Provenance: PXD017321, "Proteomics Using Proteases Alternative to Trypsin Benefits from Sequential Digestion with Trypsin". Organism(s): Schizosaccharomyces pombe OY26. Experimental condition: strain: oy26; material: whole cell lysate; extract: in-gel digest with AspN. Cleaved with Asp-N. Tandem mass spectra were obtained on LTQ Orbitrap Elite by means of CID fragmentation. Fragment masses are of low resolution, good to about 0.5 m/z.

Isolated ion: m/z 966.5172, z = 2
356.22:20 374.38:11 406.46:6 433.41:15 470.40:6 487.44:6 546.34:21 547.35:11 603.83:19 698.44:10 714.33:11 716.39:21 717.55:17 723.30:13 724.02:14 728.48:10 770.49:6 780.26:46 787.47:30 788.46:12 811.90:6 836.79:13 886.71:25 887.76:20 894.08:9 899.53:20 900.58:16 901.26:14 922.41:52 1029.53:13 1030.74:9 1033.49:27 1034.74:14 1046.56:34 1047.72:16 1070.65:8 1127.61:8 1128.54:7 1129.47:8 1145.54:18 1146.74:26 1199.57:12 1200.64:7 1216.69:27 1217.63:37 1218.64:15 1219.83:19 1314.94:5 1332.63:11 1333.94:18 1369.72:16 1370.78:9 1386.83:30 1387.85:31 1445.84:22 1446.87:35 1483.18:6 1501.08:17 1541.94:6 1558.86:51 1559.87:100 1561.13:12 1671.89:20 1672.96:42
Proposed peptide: DFGLIGLAVM[+15.9949]GQNLILNGA (prob. 0.99)
Explained intensity: 42%
Organism: Schizosaccharomyces pombe
Neutral mass: 1931.020 Da
Residues whose order the peaks leave open: D1-I5, G6-L7, G11-Q12, N17-A19
Ion assignments: 356.22 (y4-H2O+) | 374.38 (y4+) | 470.40 (y5-NH3+) | 487.44 (y5+) | 546.34 (b5+) | 698.44 (b7-H2O+) | 714.33 (y7+) | 716.39 (b7+) | 770.49 (b8-NH3+) | 787.47 (b8+) | 788.46 (b8+ isotope) | 899.53 (y9+) | 1029.53 (y10-NH3+) | 1033.49 (b10+) | 1046.56 (y10+) | 1047.72 (y10+ isotope) | 1127.61 (y11-H2O+) | 1145.54 (y11+) | 1216.69 (y12+) | 1332.63 (b13+) | 1369.72 (y14-NH3+) | 1370.78 (y14-NH3+ isotope) | 1386.83 (y14+) | 1387.85 (y14+ isotope) | 1445.84 (b14+) | 1541.94 (b15-NH3+) | 1558.86 (b15+) | 1671.89 (b16+)